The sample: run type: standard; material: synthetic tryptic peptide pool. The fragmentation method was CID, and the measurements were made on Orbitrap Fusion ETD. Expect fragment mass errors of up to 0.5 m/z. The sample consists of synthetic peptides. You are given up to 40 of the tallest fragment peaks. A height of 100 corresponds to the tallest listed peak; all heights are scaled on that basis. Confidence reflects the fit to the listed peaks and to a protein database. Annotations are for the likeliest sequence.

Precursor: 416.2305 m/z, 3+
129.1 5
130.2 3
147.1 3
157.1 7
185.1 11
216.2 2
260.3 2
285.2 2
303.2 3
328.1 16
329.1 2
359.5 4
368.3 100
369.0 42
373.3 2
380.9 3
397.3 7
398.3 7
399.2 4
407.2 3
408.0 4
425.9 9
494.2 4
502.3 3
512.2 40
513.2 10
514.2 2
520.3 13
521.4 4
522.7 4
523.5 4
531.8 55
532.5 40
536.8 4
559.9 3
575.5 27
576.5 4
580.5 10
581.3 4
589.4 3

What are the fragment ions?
{"y1": 147.1, "y2": 260.3, "y3": 373.3, "y4": 520.3, "y6++": 368.3, "y7++": 425.9, "y9++": 531.8, "y10++": 575.5, "b2": 185.1, "b4": 397.3, "b5": 512.2, "y1-H2O": 129.1, "a2": 157.1, "b5 iso1": 513.2, "y4 iso1": 521.4}

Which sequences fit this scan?
PSPDDSKFLLK, firm